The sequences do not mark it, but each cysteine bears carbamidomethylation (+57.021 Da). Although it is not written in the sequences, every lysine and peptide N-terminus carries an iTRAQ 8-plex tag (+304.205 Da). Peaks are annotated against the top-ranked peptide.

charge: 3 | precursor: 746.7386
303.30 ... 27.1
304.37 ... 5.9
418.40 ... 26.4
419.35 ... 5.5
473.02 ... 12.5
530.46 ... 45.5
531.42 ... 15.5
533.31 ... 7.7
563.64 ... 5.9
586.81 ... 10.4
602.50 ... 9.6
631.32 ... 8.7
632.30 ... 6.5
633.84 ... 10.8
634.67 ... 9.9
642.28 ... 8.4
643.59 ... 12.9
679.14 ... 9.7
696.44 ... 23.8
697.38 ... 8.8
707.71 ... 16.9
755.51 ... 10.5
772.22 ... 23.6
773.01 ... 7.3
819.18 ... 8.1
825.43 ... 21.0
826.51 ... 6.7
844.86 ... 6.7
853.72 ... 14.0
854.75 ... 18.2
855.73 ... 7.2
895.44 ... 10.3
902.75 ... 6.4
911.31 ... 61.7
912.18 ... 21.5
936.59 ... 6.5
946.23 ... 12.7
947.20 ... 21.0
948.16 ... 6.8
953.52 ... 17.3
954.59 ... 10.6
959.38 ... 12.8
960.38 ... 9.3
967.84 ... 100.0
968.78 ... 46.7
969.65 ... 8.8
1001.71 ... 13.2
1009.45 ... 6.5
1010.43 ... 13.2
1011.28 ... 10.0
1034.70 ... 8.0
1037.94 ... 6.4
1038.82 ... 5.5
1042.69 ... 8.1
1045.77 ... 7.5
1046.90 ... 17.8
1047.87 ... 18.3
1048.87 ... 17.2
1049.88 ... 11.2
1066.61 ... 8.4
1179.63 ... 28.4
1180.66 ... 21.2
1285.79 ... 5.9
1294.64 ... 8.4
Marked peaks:
m/z 303.30: y2 +QR
m/z 533.31: y4 +TE
m/z 696.44: y5 +Y
m/z 825.43: y6 +E
m/z 953.52: y7 +Q
m/z 1066.61: y8 +L
m/z 1179.63: y9 +L
m/z 1294.64: y10 +D
m/z 819.18: y13++ +ARD
m/z 854.75: y14++ +A
m/z 911.31: y15++ +L
m/z 418.40: b1 +L
m/z 602.50: b3 +LA
m/z 473.02: b6++ +ARD
m/z 530.46: b7++ +D
m/z 586.81: b8++ +L
m/z 1285.79: b9 +L
m/z 643.59: b9++
m/z 707.71: b10++ +Q
m/z 772.22: b11++ +E
m/z 853.72: b12++ +Y
m/z 1042.69: b7-NH3
m/z 419.35: b1 M+1
m/z 697.38: y5 M+1
m/z 826.51: y6 M+1
m/z 954.59: y7 M+1
m/z 1180.66: y9 M+1
Interpretation: LLAARDDLLQEYTEQR [0.99]
Molecular formula: C90[13C]7H160N27[15N]O32; Calculated mass: 2237.1959 Da; Explained intensity: 48%; Bonds covered: 11 of 15; Precursor neutral mass: 2237.194 Da; Stretches of unproven order: A4-D6, T13-E14, Q15-R16

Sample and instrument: Sample source (organism): Rattus rattus. Experimental condition: material: INS-1E insulinoma cells; strain: INS-1E. Enzyme used for proteolysis: trypsin. Fragmentation: CID; instrument: LTQ Orbitrap Velos. Fragment masses are of low resolution, good to about 0.5 m/z.